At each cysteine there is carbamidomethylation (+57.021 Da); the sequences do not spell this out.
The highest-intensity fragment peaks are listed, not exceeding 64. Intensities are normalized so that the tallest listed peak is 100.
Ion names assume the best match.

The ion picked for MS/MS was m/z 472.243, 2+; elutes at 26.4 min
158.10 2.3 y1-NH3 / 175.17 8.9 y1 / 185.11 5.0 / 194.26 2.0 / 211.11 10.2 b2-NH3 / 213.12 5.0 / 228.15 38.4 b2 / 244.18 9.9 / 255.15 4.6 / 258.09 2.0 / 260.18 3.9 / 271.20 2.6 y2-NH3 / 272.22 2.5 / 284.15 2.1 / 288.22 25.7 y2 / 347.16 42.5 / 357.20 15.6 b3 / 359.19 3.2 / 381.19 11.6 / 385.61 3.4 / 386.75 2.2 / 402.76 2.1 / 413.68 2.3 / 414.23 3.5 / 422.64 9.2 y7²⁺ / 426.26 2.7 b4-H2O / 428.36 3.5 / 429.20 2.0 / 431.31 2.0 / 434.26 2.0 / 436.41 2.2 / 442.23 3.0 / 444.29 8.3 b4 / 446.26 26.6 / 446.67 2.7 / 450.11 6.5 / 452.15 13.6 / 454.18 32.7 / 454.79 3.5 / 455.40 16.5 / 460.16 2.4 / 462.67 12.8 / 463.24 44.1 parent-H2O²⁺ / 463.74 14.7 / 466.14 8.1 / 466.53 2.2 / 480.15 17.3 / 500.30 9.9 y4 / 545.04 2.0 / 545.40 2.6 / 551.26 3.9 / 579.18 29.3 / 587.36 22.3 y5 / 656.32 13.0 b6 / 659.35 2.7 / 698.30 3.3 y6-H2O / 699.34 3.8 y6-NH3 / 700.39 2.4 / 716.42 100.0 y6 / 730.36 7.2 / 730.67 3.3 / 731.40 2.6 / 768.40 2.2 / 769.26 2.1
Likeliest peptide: VQESPDLR (prob. 99%)
Modified residues: none; Calculated mass: 942.4771 Da; Bonds covered: 6 of 7; Organism: Prymnesium parvum; Precursor neutral mass: 942.471 Da; Stretches of unproven order: P5-D6

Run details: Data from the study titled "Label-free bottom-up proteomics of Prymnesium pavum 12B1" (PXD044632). The origin of the sample is Prymnesium parvum. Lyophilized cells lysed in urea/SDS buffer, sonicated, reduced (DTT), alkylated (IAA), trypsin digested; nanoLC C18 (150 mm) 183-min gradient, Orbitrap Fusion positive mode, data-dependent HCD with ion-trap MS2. Sample details: strain: 12B1; material: lyophilized cell pellet; extract: tryptic peptides (urea/SDS lysate). Protease used: trypsin. Spectra were acquired by CID fragmentation; the instrument was Orbitrap Fusion. Low-resolution MS/MS; allow 0.5 m/z on fragment masses.